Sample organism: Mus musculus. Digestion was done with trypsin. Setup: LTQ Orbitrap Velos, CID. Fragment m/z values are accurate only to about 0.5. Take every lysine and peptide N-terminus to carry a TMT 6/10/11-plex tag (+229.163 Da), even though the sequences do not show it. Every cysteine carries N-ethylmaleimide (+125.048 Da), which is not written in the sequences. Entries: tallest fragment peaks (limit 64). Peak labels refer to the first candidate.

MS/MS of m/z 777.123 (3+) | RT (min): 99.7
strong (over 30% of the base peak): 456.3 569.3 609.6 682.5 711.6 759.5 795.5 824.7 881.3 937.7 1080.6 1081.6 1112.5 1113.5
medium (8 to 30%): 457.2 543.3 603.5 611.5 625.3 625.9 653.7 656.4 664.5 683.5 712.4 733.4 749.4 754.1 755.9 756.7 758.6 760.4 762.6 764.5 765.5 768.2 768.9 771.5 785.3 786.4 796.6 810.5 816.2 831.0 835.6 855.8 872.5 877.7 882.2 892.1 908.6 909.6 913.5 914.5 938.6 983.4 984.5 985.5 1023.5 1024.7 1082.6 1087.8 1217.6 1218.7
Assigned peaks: b14(2+) = 881.3, b11(2+) = 711.6, b13(2+) = 824.7, b15(2+) = 937.7, y10 = 1080.6, y4 = 456.3, y6 = 682.5, y11(2+) = 609.6, b8 = 1112.5, y5 = 569.3, y7 = 795.5, y8 = 908.6, b12(2+) = 768.2, b9(2+) = 625.3, b3 = 543.3, b7 = 984.5, b5 = 785.3, b4 = 656.4, y6 isotope = 683.5, b10(2+) = 653.7, y9 = 1023.5, y4 isotope = 457.2, y11 = 1217.6, y9 isotope = 1024.7, y7 isotope = 796.6, b6 = 913.5
Candidate peptides:
  ALELEQAQHGDLLLLPALR (almost certain)
Calculated monoisotopic mass: 2328.3368 Da
Matched intensity: 56%
Bonds covered: 13 of 18
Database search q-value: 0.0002
Order taken from the database: A1-E3, P16-R19